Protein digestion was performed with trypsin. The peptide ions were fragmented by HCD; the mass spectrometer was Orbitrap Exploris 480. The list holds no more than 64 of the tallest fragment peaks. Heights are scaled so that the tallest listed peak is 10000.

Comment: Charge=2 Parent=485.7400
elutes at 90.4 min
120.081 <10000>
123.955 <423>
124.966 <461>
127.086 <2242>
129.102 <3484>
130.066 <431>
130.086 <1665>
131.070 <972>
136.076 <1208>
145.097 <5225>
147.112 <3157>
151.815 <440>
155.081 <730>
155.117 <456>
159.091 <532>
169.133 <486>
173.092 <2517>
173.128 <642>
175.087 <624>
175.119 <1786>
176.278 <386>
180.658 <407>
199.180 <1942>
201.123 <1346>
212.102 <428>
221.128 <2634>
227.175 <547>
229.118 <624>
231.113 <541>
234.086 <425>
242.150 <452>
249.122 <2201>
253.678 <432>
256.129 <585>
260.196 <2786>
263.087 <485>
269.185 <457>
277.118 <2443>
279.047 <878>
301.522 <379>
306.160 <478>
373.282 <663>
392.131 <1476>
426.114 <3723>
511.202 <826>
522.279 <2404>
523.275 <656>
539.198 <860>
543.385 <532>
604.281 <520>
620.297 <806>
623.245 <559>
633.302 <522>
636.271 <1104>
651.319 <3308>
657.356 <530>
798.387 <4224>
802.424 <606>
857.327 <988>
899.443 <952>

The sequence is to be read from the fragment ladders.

The precursor is at m/z 485.7400, its charge is 2+, and its neutral mass is 969.465 Da.

The y series goes from the C-terminus, and its starting value is water plus a proton (19.018):
y1 147.112: +128.094 = K
y2 260.196: +113.084 = L/I
y3 373.282: +113.086 = L/I
y4 522.279: +148.997 = C(+45.99)
y5 651.319: +129.040 = E
y6 798.387: +147.068 = F
y7 899.443: +101.056 = T
Last y ion to MH+: 71.03 = A

Match: ATFEC[Methylthio]LLK, calculated mass 969.466 Da. Note that the steps do not separate L from I.

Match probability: 0.99
Matched peaks:
120.081,immonium F
129.102,y1-H2O
130.086,y1-NH3
145.097,a2
147.112,y1
155.081,b2-H2O
173.092,b2
199.180,internal LL-CO
221.128,internal TF-CO
227.175,internal LL
231.113,internal TF-H2O
249.122,internal TF
260.196,y2
263.087,internal C[Methylthio]L
277.118,internal FE
279.047,internal EC[Methylthio]
373.282,y3
392.131,internal EC[Methylthio]L
426.114,internal FEC[Methylthio]
522.279,y4
539.198,internal FEC[Methylthio]L
633.302,y5-H2O
651.319,y5
798.387,y6
899.443,y7